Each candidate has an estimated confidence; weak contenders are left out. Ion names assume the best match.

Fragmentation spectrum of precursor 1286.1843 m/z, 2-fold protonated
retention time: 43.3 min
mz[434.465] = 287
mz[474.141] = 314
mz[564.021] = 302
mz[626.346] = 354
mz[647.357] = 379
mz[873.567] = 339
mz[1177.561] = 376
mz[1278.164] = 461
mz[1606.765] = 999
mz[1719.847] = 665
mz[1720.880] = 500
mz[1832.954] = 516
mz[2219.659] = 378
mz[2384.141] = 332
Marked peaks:
626.346,b6
647.357,y6
1177.561,y11
1606.765,y15
1719.847,y16
1832.954,y17
Top hit: TPLNSLLILSQTLSDNVDGNLTSR
Estimated confidence: high, 90%
Also possible: -
Modified residues: none
Molecular formula: C109H187N31O40
Monoisotopic mass: 2570.3552 Da
Error: -0.4 ppm
Explained intensity: 53%
Bond coverage: 6 of 23
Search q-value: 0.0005

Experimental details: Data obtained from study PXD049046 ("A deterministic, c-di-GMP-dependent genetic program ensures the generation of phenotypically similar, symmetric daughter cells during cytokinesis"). The sample was prepared from Myxococcus xanthus. The study asks how the diguanylate cyclase DmxA is recruited to the cell division site in Myxococcus xanthus and how its cytokinesis-timed c-di-GMP burst yields phenotypically similar daughter cells. Proximity labelling with miniTurbo-tagged baits (DmxA, FtsK) versus an sfGFP-miniTurbo control was used in cephalexin-treated cells to find divisome partners. Sample conditions: material: cells; treatment: biotin 100 µM and cephalexin 35 µg/ml; time: 4 h; medium: 1% CTT liquid medium; extract: streptavidin enrichment of biotinylated proteins, on-bead tryptic digest. Digestion was done with trypsin. The measurements used Orbitrap Exploris 480 as the mass spectrometer and HCD for fragmentation.